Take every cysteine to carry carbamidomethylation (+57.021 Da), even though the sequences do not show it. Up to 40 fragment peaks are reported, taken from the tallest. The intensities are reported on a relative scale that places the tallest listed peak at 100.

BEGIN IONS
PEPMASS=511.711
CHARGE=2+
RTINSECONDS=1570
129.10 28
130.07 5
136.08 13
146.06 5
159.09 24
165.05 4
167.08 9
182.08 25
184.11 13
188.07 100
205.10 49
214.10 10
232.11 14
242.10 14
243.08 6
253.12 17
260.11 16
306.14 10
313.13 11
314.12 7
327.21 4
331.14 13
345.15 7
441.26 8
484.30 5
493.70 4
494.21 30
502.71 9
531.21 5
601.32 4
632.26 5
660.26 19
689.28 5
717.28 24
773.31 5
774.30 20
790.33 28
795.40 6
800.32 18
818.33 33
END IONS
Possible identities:
- GDRDSEGTW (99%)
Monoisotopic mass: 1021.4101 Da; Share of listed intensity explained: 37%; Bonds covered: 4 of 8; From protein: Eukaryotic translation initiation factor 3 subunit A (EIF3A, Q14152); Location: 891-899; Protein's organism: Homo sapiens
Annotation: 159.09 immonium W | 205.10 y1 | 306.14 y2 | 345.15 y3-18 | 502.71 precursor-18^2 | 531.21 b5 | 632.26 a6 | 660.26 b6 | 689.28 a7 | 717.28 b7 | 790.33 a8 | 800.32 b8-18 | 818.33 b8

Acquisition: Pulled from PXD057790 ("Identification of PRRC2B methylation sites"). The sample comes from Homo sapiens. Sample details: strain: HEK 293T; extract: chymotrypsin digest. Digestion enzyme: chymotrypsin. Fragmentation: HCD; instrument: Q Exactive.